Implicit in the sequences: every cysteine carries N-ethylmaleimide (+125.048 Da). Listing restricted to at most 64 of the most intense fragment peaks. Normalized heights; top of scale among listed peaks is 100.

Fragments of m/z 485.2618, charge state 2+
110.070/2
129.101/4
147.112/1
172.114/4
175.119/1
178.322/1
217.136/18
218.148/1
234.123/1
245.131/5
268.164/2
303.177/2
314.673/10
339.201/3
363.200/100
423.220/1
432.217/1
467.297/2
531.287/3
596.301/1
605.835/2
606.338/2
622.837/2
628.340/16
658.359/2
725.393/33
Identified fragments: 175.12 -> y1 +R, 303.18 -> y2 +Q, 432.22 -> y3 +E, 531.29 -> y4 +V, 628.34 -> y5 +P, 314.67 -> y5 2+, 725.39 -> y6 +P, 363.20 -> y6 2+, 245.13 -> b2 +ML, 217.14 -> a2, 423.22 -> int PPVE
Peptide matches: {"MLPPVEQR": 0.99}
Mods: none
Formula: C42H72N12O12S
Backbone bonds with an ion: 6 of 7
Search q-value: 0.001
Measured neutral mass: 968.509 Da
Order taken from the database: M1-L2

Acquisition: Species listed for the study: Yarrowia lipolytica and Rhodotorula toruloides. The proteins were cleaved with trypsin. Fragmentation technique: HCD.